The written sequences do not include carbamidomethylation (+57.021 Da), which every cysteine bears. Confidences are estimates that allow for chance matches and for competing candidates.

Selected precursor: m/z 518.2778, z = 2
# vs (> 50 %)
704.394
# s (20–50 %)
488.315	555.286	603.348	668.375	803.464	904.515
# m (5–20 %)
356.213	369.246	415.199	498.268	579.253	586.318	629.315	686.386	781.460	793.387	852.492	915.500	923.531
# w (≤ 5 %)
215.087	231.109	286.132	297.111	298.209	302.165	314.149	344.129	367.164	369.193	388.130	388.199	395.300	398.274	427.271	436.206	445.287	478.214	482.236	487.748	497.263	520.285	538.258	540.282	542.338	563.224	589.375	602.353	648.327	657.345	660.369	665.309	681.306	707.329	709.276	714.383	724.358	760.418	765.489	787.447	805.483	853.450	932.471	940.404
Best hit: MTVTN(+0.98)LLSR 99%
PTMs: deamidation on N5; Formula: C43H78N12O15S; Calculated monoisotopic mass: 1034.5430 Da; Mass error: -1.9 ppm; Explained intensity: 49%; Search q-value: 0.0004; Protein: Leiomodin-1 (LMOD1, P29536); Residues: 461-469; Stretches of unproven order: L6-R9
Ion assignments: 488.32 = y4+, 603.35 = y5+ +N(+0.98), 704.39 = y6+ +T, 803.46 = y7+ +V, 904.52 = y8+ +T, 586.32 = y5-NH3+, 686.39 = y6-H2O+, 215.09 = b2-H2O+, 415.20 = b4-H2O+

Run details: The specimen is from Homo sapiens. The digest was prepared with trypsin. The spectra were recorded on timsTOF Pro. The peak lists were processed by MaxQuant, which moves fragments of known charge to their 1+ m/z.